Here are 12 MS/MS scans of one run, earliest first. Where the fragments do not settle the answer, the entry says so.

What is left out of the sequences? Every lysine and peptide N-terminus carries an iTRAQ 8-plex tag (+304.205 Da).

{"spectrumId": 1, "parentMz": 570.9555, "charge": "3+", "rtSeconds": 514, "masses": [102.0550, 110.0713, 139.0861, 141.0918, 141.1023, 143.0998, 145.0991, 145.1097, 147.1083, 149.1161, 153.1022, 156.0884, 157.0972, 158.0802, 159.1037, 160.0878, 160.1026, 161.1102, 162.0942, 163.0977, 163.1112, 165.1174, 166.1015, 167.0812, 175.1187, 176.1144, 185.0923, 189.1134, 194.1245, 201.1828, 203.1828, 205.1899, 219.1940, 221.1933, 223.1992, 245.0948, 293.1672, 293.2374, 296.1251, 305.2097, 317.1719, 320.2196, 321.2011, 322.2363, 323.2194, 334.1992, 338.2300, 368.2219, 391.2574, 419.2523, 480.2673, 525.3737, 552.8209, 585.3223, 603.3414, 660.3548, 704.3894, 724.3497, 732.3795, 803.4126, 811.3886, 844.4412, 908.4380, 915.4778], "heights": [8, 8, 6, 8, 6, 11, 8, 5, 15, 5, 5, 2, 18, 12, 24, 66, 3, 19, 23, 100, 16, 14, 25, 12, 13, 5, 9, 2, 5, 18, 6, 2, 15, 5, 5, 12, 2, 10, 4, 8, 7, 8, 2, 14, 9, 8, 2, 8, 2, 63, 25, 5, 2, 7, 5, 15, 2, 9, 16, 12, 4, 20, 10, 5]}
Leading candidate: unidentified

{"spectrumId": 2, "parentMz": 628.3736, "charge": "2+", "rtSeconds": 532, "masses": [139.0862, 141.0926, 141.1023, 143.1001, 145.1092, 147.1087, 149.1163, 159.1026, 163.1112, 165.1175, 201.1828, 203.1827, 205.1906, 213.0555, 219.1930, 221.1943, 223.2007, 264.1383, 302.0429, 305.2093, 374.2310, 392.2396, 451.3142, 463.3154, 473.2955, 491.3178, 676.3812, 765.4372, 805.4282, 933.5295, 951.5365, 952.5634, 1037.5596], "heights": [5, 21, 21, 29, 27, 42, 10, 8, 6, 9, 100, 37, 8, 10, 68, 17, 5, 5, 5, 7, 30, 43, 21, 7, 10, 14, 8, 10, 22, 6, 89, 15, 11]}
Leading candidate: none found

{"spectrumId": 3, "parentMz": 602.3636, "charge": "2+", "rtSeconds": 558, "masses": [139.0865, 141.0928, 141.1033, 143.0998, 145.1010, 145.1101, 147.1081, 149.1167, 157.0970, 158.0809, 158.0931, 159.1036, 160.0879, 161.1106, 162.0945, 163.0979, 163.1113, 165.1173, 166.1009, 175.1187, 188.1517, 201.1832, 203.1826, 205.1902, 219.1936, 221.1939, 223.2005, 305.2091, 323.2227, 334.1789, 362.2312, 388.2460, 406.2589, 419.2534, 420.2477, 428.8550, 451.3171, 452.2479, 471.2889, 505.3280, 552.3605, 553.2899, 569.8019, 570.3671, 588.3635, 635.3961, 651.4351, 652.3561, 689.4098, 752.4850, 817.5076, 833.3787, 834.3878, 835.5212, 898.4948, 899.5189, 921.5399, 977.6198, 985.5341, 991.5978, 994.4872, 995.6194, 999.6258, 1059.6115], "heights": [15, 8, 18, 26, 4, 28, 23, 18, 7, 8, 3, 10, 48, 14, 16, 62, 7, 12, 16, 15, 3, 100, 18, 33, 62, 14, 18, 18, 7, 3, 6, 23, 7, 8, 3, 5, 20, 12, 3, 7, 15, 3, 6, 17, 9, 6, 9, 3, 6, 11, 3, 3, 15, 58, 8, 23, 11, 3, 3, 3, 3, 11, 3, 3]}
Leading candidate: unidentified

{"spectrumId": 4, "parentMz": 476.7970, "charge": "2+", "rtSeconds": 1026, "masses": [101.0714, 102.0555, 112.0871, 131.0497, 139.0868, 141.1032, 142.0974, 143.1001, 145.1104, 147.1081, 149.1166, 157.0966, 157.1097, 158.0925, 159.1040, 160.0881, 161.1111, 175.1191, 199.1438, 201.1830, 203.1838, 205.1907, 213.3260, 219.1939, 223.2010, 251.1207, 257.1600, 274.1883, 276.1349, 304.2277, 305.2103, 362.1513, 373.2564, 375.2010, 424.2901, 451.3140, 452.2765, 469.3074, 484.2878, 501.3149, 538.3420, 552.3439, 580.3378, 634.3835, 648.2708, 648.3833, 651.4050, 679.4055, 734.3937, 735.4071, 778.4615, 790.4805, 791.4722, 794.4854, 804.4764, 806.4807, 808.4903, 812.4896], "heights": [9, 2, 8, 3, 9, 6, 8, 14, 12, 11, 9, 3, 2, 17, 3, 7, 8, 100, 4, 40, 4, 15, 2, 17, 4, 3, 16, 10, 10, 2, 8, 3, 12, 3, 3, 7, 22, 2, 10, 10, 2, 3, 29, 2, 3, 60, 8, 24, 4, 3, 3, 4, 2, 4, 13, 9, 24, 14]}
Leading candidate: unidentified

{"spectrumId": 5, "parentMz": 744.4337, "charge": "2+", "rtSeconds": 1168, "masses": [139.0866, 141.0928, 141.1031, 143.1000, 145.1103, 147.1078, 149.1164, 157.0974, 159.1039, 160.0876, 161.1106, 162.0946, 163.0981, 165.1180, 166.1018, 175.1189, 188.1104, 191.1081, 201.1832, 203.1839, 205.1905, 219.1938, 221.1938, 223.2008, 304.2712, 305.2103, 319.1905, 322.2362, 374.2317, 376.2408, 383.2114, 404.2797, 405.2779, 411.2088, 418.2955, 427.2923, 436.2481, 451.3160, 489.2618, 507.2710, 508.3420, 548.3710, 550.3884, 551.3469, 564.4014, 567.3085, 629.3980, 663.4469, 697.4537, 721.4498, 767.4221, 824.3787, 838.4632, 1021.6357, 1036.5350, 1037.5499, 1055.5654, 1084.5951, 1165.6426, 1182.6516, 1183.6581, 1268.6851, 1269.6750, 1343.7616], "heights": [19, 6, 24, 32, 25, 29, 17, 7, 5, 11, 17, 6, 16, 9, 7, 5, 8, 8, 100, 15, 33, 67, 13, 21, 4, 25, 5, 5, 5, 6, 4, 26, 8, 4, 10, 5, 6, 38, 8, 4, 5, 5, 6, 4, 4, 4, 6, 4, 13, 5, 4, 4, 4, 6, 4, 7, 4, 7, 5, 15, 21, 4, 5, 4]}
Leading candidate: VFSEAAQK (0.45); or VFTDAAQK (0.20)
Fragment annotation (first sequence): 305.2103 cleaved tag | 404.2797 b1 | 451.3160 y1 | 551.3469 b2 | 721.4498 y4 | 767.4221 b4 | 838.4632 b5 | 1037.5499 b7 | 1084.5951 y7

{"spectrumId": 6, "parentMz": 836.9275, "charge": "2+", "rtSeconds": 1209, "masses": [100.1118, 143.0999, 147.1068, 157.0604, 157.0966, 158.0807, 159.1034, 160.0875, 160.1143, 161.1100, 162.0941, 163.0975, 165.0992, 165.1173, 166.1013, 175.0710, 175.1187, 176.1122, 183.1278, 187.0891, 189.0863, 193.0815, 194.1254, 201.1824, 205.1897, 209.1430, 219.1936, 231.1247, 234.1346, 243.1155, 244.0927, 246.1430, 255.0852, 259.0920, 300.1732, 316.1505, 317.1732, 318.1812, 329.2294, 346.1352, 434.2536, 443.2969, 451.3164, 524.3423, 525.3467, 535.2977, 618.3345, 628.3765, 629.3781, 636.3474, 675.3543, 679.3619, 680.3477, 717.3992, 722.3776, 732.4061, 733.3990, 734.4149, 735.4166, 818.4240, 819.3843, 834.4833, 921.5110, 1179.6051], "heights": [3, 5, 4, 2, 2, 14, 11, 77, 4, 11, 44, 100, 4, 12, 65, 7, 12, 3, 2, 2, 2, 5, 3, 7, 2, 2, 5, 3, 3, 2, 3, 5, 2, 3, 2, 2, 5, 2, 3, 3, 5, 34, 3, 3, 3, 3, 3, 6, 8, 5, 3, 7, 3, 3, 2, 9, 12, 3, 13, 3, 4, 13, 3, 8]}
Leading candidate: none found

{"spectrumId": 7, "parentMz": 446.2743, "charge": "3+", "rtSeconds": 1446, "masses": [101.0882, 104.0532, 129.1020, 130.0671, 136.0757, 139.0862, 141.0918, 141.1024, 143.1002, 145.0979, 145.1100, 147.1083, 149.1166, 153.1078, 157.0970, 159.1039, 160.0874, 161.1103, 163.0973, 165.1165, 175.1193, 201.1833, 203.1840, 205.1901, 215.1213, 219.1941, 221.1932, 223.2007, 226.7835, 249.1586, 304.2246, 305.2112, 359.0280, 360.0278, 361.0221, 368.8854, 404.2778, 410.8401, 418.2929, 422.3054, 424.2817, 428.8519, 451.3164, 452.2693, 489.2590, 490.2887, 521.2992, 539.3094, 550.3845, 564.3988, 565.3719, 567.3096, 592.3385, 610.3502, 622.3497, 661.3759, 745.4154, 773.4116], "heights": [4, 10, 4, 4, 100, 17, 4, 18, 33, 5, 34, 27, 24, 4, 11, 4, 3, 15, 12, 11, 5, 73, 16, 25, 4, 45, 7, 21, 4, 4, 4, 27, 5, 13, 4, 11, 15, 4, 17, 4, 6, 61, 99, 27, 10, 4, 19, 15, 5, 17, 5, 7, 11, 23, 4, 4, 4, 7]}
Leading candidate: unidentified

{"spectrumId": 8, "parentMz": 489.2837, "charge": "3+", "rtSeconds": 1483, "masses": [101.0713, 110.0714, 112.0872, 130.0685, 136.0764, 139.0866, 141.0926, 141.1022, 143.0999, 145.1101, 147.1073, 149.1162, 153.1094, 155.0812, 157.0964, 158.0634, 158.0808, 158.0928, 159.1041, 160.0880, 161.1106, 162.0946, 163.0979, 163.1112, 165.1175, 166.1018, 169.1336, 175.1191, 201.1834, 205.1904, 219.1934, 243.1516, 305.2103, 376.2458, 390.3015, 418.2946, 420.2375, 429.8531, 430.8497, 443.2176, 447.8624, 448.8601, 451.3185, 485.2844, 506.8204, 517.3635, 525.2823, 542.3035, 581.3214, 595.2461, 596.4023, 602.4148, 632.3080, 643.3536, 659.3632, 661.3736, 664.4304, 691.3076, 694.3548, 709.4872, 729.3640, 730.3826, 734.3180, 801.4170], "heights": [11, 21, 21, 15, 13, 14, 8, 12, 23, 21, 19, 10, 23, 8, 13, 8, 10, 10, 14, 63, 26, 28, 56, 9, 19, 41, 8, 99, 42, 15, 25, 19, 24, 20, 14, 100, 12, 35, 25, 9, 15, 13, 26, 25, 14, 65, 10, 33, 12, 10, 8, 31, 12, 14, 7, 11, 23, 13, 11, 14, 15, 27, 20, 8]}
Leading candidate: not identified

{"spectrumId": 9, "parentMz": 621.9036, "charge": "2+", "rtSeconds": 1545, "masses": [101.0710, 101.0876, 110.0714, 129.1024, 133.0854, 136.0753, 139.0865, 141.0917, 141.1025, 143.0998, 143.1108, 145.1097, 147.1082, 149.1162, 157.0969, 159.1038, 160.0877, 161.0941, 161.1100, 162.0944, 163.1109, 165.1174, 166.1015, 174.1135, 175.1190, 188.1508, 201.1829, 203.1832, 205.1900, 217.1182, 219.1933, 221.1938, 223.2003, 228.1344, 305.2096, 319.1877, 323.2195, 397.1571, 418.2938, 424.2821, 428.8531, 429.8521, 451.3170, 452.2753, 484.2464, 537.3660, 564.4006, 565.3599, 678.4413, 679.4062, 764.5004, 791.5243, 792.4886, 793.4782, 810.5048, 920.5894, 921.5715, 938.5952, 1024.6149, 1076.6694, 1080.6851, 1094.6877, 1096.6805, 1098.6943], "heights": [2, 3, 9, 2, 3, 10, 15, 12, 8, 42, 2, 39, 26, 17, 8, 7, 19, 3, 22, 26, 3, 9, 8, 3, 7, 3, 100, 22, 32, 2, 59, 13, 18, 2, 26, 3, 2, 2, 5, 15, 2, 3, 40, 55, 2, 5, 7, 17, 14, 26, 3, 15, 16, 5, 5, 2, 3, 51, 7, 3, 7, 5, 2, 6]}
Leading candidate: no reliable match

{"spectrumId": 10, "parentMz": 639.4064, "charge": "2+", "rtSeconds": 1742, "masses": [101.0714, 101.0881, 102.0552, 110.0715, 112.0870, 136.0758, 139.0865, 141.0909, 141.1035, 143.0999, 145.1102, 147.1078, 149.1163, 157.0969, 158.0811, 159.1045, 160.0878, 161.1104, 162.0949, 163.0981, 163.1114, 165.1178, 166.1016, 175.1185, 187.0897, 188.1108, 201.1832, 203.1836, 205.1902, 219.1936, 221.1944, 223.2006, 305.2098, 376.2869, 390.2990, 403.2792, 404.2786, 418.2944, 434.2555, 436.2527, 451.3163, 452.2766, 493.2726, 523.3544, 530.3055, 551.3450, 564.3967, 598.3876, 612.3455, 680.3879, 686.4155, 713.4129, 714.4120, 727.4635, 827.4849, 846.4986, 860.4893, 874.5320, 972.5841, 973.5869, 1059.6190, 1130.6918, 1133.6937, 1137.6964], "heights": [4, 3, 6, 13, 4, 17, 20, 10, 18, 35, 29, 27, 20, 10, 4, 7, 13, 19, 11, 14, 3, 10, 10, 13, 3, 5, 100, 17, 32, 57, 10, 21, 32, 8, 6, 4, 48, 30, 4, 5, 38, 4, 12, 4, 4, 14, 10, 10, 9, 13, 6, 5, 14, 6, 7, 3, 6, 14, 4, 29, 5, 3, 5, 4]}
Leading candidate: unknown

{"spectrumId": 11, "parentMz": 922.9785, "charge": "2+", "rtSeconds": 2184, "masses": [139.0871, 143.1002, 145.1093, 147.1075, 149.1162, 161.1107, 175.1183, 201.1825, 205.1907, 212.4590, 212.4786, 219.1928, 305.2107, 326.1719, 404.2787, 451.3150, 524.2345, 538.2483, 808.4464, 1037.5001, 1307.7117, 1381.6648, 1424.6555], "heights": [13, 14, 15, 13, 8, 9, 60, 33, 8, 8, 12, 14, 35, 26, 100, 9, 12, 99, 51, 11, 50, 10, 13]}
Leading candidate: no confident match

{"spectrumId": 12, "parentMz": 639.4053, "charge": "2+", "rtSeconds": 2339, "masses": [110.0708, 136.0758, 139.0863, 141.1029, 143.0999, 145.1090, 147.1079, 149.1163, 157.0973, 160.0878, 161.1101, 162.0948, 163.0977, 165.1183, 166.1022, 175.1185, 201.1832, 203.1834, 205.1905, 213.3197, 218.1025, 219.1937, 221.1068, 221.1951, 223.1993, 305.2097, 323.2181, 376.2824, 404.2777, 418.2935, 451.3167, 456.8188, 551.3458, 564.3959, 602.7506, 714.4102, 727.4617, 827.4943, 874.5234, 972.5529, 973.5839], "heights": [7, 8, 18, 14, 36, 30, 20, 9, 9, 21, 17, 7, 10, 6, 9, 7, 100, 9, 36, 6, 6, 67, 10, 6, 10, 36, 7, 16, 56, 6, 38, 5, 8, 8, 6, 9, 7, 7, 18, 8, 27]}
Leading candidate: no peptide assigned

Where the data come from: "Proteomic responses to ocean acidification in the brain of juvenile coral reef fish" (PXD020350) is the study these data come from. The sample under study is from Acanthochromis polyacanthus. Conditions of this sample: material: whole brain; time: juvenile, 5 weeks old; extract: protein, tryptic peptides, SCX fractionated; mixed channels: control and elevated CO2 (short-term, long-term, inter-generational) for sensitive and tolerant parental phenotypes. enzyme=trypsin. Mass spectrometer used: Q Exactive HF.